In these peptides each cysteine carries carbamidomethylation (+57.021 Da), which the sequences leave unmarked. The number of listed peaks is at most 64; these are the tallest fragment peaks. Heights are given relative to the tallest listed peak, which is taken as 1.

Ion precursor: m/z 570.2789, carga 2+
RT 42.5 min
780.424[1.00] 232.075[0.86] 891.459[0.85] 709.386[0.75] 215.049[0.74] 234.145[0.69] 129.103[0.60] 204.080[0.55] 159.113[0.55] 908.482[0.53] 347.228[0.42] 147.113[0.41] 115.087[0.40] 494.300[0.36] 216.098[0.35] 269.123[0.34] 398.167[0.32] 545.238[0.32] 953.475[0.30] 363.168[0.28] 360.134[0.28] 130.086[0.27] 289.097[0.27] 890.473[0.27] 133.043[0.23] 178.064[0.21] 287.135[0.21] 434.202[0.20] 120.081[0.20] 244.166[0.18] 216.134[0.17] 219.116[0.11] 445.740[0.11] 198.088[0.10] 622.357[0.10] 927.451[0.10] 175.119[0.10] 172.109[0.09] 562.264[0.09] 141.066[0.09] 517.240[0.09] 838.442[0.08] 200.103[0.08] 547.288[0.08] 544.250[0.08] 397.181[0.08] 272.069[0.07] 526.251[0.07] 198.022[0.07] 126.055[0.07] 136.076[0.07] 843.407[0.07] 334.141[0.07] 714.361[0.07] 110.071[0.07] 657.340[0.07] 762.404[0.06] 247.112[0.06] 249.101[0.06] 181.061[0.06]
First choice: ACQASQFLSK (prob. 99%)
Mods: only the fixed ones; Calculated mass: 1138.5441 Da; Bond coverage: 8 of 9; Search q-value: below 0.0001; Protein match: Uncharacterized protein (LOC101265616, A0A3Q7J3P2); Position in protein: 12-21; Species: Solanum lycopersicum; Measured neutral mass: 1138.543 Da
Fragment annotation:
- F immonium, 120.081
- y1-H2O, 129.103
- y1-NH3, 130.086
- C(cam) immonium, 133.043
- y1, 147.113
- int(QA-CO), 172.109
- int(SQ-H2O), 198.088
- int(QA), 200.103
- a2, 204.080
- int(SQ), 216.098
- y2-H2O, 216.134
- b2, 232.075
- y2, 234.145
- int(QAS-H2O), 269.123
- int(QAS), 287.135
- int(CQ), 289.097
- y3, 347.228
- b3, 360.134
- int(SQF), 363.168
- int(ASQF), 434.202
- y8-H2O^2, 445.740
- y4, 494.300
- y9-NH3^2, 526.251
- y5, 622.357
- y6, 709.386
- y7, 780.424
- y8-H2O, 890.473
- y8-NH3, 891.459
- y8, 908.482

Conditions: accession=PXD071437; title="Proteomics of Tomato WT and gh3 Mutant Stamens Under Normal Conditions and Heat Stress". The sample originates from Solanum lycopersicum. Digestion was done with trypsin. The data come from Q Exactive.